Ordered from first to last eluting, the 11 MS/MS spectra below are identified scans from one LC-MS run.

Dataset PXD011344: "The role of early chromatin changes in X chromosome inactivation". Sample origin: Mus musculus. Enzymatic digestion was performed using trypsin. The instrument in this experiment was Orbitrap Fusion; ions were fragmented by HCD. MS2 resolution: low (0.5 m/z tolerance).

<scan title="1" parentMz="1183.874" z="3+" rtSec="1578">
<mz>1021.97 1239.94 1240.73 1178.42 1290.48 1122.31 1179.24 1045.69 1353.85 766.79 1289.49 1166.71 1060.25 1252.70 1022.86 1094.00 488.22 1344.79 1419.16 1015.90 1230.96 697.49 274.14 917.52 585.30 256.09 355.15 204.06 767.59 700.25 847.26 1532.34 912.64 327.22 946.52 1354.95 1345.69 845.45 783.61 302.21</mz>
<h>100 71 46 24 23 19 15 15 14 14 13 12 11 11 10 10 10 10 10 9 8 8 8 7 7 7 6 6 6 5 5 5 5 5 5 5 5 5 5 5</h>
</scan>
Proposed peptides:
* ADSVDPEMQVPENTASKGEGDAKERDLESTSEK, probability 90%
Formula: C143H233N41O62S
Theoretical neutral mass: 3548.6060 Da
Bonds covered: 9 of 32
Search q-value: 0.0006
Precursor neutral mass: 3548.600 Da
Order not shown by the fragments: A1-D2, V4-D5, P11-G20, D21-K33
Ions assigned: 1239.94 is y(23)^2; 1289.49 is y(24)^2; 1419.16 is y(26)^2; 946.52 is y(26)^3; 1122.31 is y(31)^3; 274.14 is b(3); 488.22 is b(5); 585.30 is b(6); 845.45 is b(8); 1021.97 is b(20)^2; 256.09 is b(3)-H2O; 355.15 is b(4)-H2O; 1015.90 is y(28)-H2O^3 or y(28)-NH3^3; 1230.96 is y(23)-H2O^2 or y(23)-NH3^2

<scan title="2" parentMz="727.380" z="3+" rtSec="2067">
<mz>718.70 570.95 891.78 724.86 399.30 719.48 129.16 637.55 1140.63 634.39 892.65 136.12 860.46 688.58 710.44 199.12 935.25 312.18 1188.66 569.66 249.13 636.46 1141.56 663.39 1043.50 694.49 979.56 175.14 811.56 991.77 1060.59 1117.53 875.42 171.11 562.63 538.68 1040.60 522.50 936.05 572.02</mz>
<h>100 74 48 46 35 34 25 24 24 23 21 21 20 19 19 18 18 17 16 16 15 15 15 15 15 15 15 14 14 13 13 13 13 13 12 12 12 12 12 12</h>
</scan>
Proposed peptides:
* TPLSPSPMKTPPAAAVSPM(+15.99)QR, probability 99%
Formula: C94H158N26O29S2
Theoretical neutral mass: 2179.1129 Da
Bonds covered: 10 of 20
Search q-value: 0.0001
Precursor neutral mass: 2179.118 Da
Order not shown by the fragments: T1-P2, P5-M8, K9-T10, P12-A13, S17-Q20
Ions assigned: 175.14 is y(1); 634.39 is y(5); 875.42 is y(8); 1043.50 is y(10); 522.50 is y(10)^2; 1140.63 is y(11); 570.95 is y(11)^2; 891.78 is y(17)^2; 935.25 is y(18)^2; 991.77 is y(19)^2; 199.12 is b(2); 312.18 is b(3); 399.30 is b(4); 811.56 is b(8); 1040.60 is b(10); 569.66 is b(11)^2; 724.86 is b(15)^2; 171.11 is a(2); 1141.56 is y(11) M+1

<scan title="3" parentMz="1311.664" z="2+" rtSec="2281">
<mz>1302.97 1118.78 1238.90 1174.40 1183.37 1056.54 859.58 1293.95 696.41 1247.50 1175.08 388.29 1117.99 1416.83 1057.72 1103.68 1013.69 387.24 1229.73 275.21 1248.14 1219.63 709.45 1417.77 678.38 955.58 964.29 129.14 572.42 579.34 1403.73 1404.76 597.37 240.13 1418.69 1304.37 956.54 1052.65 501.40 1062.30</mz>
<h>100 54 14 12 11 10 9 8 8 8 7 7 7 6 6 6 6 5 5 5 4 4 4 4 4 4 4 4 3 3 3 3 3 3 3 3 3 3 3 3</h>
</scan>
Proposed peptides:
* EKEPIVGSTDYGKDEDSAEALLKK, probability 99%
Formula: C113H184N28O43
Theoretical neutral mass: 2621.3072 Da
Bonds covered: 13 of 23
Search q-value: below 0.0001
Precursor neutral mass: 2621.313 Da
Order not shown by the fragments: E1-K2, P4-I5, G7-D10, G12-K13, E15-D16, S17-E19
Ions assigned: 275.21 is y(2); 388.29 is y(3); 501.40 is y(4); 572.42 is y(5); 859.58 is y(8); 1103.68 is y(10); 1403.73 is y(13); 1013.69 is y(19)^2; 1118.78 is y(21)^2; 1183.37 is y(22)^2; 387.24 is b(3); 597.37 is b(5); 696.41 is b(6); 1056.54 is b(10); 1219.63 is b(11); 1404.76 is b(13); 129.14 is y(1)-H2O; 240.13 is b(2)-H2O; 579.34 is b(5)-H2O; 678.38 is b(6)-H2O; 1174.40 is y(22)-H2O^2 or b(22)^2; 1238.90 is b(23)^2 or y(23)-NH3^2; 1302.97 is parent-H2O^2; 1057.72 is b(10) M+1

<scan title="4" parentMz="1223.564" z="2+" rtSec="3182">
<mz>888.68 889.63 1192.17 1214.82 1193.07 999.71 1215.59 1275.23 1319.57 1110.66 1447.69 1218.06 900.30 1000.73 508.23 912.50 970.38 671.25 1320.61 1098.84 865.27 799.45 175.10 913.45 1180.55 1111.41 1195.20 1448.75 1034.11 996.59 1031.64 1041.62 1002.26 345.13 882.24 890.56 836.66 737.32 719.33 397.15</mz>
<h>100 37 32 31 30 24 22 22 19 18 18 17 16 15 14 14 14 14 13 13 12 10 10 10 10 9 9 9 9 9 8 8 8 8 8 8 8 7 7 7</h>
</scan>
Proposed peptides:
* YSEQYSAAVKDYELQTMTYR, probability 99%
Formula: C108H160N26O37S
Theoretical neutral mass: 2445.1158 Da
Bonds covered: 10 of 19
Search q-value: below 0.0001
Precursor neutral mass: 2445.113 Da
Order not shown by the fragments: Y1-S2, Y5-A8, D11-Y12, Q15-Y19
Ions assigned: 175.10 is y(1); 799.45 is y(6); 912.50 is y(7); 1041.62 is y(8); 1319.57 is y(10); 1447.69 is y(11); 1034.11 is y(17)^2; 1098.84 is y(18)^2; 508.23 is b(4); 900.30 is b(8); 882.24 is b(8)-H2O; 671.25 is b(5) or y(5); 888.68 is y(15)^2 or b(15)^2; 1214.82 is parent-H2O^2; 913.45 is y(7) M+1; 1320.61 is y(10) M+1; 1448.75 is y(11) M+1

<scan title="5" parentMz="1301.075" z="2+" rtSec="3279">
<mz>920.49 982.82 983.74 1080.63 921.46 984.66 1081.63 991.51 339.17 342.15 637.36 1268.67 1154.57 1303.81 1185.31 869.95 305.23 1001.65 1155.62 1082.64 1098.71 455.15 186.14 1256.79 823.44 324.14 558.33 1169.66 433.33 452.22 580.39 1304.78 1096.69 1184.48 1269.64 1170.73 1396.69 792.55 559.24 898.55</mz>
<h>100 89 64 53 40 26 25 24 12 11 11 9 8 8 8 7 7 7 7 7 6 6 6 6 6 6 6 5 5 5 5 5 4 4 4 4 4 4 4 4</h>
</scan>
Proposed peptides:
* NASSISQDSWEQNYAPGEGFQSAK, probability 90%
Formula: C111H161N31O42
Theoretical neutral mass: 2600.1415 Da
Bonds covered: 11 of 23
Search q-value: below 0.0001
Precursor neutral mass: 2600.135 Da
Order not shown by the fragments: N1-A2, S3-E11, G17-E18, S22-K24
Ions assigned: 305.23 is y(3); 433.33 is y(4); 580.39 is y(5); 637.36 is y(6); 823.44 is y(8); 920.49 is y(9); 991.51 is y(10); 1154.57 is y(11); 1268.67 is y(12); 1396.69 is y(13); 186.14 is b(2); 342.15 is b(4)-H2O; 455.15 is b(5)-H2O; 921.46 is y(9) M+1; 1155.62 is y(11) M+1; 1269.64 is y(12) M+1

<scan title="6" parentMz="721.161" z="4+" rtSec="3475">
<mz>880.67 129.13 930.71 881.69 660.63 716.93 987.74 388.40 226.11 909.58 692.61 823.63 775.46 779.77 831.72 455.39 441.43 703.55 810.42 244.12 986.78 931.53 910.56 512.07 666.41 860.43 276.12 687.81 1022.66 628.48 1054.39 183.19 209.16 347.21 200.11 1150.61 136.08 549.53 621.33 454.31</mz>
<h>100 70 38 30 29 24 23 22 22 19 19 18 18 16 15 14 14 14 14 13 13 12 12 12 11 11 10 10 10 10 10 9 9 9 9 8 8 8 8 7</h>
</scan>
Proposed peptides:
* DKPLKDVIIVDSGKIEVEKPFAIAKE, probability 99%
Formula: C132H221N31O40
Theoretical neutral mass: 2880.6212 Da
Bonds covered: 10 of 25
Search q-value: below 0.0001
Precursor neutral mass: 2880.615 Da
Order not shown by the fragments: D1-K2, P3-L4, D6-I8, V10-D11, G13-K19, P20-I23, K25-E26
Ions assigned: 276.12 is y(2); 347.21 is y(3); 775.46 is y(7); 388.40 is y(7)^2; 779.77 is y(14)^2; 823.63 is y(15)^2; 549.53 is y(15)^3; 930.71 is y(17)^2; 1150.61 is y(21)^2; 810.42 is y(22)^3; 244.12 is b(2); 454.31 is b(4); 909.58 is b(8); 1022.66 is b(9); 512.07 is b(9)^2; 1054.39 is b(19)^2; 226.11 is b(2)-H2O; 880.67 is y(24)^3 or y(16)^2; 716.93 is parent-H2O^4; 910.56 is b(8) M+1

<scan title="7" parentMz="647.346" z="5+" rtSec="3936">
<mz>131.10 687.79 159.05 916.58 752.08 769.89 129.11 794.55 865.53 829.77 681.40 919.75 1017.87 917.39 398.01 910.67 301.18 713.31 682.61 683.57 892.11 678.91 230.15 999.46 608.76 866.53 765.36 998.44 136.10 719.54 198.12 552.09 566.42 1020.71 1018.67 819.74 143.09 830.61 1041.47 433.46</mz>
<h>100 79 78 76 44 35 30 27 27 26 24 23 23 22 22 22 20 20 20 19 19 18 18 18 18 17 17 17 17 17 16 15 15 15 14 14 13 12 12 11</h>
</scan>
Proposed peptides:
* SAASGIPYHSEVPVSLKEAICEVALDYKKK, probability 90%
Formula: C145H234N36O45S
Theoretical neutral mass: 3231.6850 Da
Bonds covered: 11 of 29
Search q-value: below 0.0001
Precursor neutral mass: 3231.694 Da
Order not shown by the fragments: S1-A2, S4-I6, P7-Y8, H9-V12, P13-V14, S15-L16, K17-V23, Y27-K30
Ions assigned: 566.42 is y(4); 681.40 is y(5); 794.55 is y(6); 398.01 is y(6)^2; 865.53 is y(7); 433.46 is y(7)^2; 819.74 is y(14)^2; 919.75 is y(16)^2; 1017.87 is y(18)^2; 678.91 is y(18)^3; 829.77 is y(22)^3; 916.58 is y(24)^3; 159.05 is b(2); 230.15 is b(3); 129.11 is y(1)-H2O; 131.10 is a(2); 136.10 is Imm-Y; 866.53 is y(7) M+1

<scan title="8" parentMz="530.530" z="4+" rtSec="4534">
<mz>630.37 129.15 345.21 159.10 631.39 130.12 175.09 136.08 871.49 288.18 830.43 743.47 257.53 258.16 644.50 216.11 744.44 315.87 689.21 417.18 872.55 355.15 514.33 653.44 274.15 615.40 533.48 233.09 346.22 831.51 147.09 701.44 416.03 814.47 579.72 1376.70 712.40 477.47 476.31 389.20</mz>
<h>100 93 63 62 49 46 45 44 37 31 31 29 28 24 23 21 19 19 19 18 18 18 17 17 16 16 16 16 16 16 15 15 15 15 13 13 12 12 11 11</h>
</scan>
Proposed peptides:
* SKPYPGAELSSMGAIVWAVR, probability 99%
Formula: C96H151N25O27S
Theoretical neutral mass: 2118.0932 Da
Bonds covered: 11 of 19
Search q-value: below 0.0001
Precursor neutral mass: 2118.091 Da
Order not shown by the fragments: S1-K2, P3-Y4, P5-A7, L9-M12, V16-W17
Ions assigned: 175.09 is y(1); 274.15 is y(2); 345.21 is y(3); 630.37 is y(5); 743.47 is y(6); 814.47 is y(7); 871.49 is y(8); 216.11 is b(2); 476.31 is b(4); 701.44 is b(7); 830.43 is b(8); 416.03 is b(8)^2; 653.44 is b(13)^2; 1376.70 is b(14); 689.21 is b(14)^2; 514.33 is y(4)-NH3; 644.50 is b(13)-H2O^2; 315.87 is b(6)^2 or y(5)^2; 136.08 is Imm-Y; 159.10 is Imm-W; 631.39 is y(5) M+1; 831.51 is b(8) M+1; 872.55 is y(8) M+1

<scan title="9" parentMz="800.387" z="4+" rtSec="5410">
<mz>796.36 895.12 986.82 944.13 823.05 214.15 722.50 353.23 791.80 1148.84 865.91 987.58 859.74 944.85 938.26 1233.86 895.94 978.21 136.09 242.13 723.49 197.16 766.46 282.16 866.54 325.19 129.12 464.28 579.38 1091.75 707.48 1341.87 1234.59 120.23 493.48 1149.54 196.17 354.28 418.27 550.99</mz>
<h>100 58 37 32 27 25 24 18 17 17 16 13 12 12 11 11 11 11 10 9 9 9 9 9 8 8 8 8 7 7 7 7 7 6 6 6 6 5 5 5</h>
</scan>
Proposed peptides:
* QIGAFSEGINNLTHMLKEDDMFKDFAAR, probability 90%
Formula: C140H216N38O44S2
Theoretical neutral mass: 3197.5274 Da
Bonds covered: 13 of 27
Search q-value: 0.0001
Precursor neutral mass: 3197.519 Da
Order not shown by the fragments: Q1-I2, G3-A4, G8-I9, N11-L12, T13-D19, M21-F22, F25-R28
Ions assigned: 464.28 is y(4); 579.38 is y(5); 707.48 is y(6); 493.48 is y(8)^2; 550.99 is y(9)^2; 978.21 is y(16)^2; 1091.75 is y(18)^2; 1148.84 is y(19)^2; 766.46 is y(19)^3; 1233.86 is y(21)^2; 823.05 is y(21)^3; 865.91 is y(22)^3; 1341.87 is y(23)^2; 895.12 is y(23)^3; 944.13 is y(24)^3; 986.82 is y(26)^3; 242.13 is b(2); 282.16 is b(3)-NH3; 353.23 is b(4)-NH3; 214.15 is a(2); 120.23 is Imm-F

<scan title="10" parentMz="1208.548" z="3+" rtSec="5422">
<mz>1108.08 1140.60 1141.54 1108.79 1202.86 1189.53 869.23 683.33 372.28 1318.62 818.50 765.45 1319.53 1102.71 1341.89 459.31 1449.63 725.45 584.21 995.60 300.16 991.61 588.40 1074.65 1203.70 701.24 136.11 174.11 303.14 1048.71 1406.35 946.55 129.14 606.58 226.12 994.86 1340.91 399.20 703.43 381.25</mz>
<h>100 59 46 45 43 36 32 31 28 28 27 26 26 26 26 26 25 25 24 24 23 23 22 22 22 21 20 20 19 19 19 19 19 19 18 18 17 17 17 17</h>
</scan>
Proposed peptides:
* (+42.01)-MEPDSVIEDKTIELMNTSVMEDQNEDESPKK, probability 99%
Formula: C149H243N37O61S3
Theoretical neutral mass: 3622.6212 Da
Bonds covered: 16 of 30
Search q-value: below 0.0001
Precursor neutral mass: 3622.622 Da
Order not shown by the fragments: P3-V6, I7-E13, M15-N16, S18-V19, N24-E25, P29-K31
Ions assigned: 372.28 is y(3); 459.31 is y(4); 588.40 is y(5); 703.43 is y(6); 946.55 is y(8); 1074.65 is y(9); 1189.53 is y(10); 1318.62 is y(11); 1449.63 is y(12); 725.45 is y(12)^2; 818.50 is y(14)^2; 869.23 is y(15)^2; 991.61 is y(17)^2; 1108.08 is y(29)^3; 174.11 is b(1); 303.14 is b(2); 701.24 is b(6); 765.45 is b(13)^2; 994.86 is b(17)^2; 129.14 is y(1)-H2O; 584.21 is b(5)-H2O; 683.33 is b(6)-H2O; 1202.86 is parent-H2O^3; 1319.53 is y(11) M+1

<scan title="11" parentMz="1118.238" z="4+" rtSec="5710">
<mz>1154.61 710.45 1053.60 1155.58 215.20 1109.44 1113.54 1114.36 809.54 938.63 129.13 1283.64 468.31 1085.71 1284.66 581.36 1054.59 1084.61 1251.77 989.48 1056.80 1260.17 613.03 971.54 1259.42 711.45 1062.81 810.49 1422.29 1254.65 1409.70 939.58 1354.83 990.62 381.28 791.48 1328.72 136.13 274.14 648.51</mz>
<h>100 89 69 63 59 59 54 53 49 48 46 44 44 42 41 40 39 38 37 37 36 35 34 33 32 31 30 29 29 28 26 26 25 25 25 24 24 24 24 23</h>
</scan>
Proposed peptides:
* GIKTCNCETEDYGEKFDENDVITCFANFETDEVELSYAK, probability 90%
Formula: C192H285N45O72S3
Theoretical neutral mass: 4468.9185 Da
Bonds covered: 10 of 38
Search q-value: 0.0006
Precursor neutral mass: 4468.923 Da
Order not shown by the fragments: G1-C24, F25-F28, Y37-K39
Ions assigned: 381.28 is y(3); 468.31 is y(4); 581.36 is y(5); 710.45 is y(6); 809.54 is y(7); 938.63 is y(8); 1053.60 is y(9); 1154.61 is y(10); 1283.64 is y(11); 1354.83 is b(24)^2; 1254.65 is b(33)^3; 129.13 is y(1)-H2O; 791.48 is y(7)-H2O; 136.13 is Imm-Y; 711.45 is y(6) M+1; 810.49 is y(7) M+1; 939.58 is y(8) M+1; 1054.59 is y(9) M+1; 1155.58 is y(10) M+1; 1284.66 is y(11) M+1